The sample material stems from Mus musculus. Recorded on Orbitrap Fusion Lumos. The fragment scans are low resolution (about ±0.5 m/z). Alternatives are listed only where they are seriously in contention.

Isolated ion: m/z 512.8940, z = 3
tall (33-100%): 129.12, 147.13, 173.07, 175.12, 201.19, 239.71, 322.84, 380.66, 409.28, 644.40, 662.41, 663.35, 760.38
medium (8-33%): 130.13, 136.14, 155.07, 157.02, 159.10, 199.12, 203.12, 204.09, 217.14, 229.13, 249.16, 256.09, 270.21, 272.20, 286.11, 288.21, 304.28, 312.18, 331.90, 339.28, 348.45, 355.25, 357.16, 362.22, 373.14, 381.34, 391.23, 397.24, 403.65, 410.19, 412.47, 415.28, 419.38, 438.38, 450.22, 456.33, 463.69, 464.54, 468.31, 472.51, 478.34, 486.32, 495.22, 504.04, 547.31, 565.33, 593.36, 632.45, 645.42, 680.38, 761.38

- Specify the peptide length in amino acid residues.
  14 residues long.

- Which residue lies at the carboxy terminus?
  Arginine, i.e. R.

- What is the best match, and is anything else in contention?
  1) SSESLSSVPSS(+79.97)PHR: probable, 95%

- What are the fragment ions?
  312.18 y(2) +HR, 409.28 y(3) +P, 663.35 y(5) +SS(+79.97), 760.38 y(6) +P, 391.23 b(4), 478.34 y(4)-H3PO4, 239.71 y(4)-H3PO4²⁺, 662.41 y(6)-H3PO4, 286.11 b(3)-H2O, 373.14 b(4)-H2O, 486.32 b(5)-H2O, 147.13 a(2), 175.12 y(1) or b(2), 380.66 y(6)²⁺ or b(8)-H2O²⁺, 410.19 y(3) M+1, 761.38 y(6) M+1

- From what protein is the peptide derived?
  Protein DOP1B (Dop1b, Q3UHQ6), residues 709 to 722.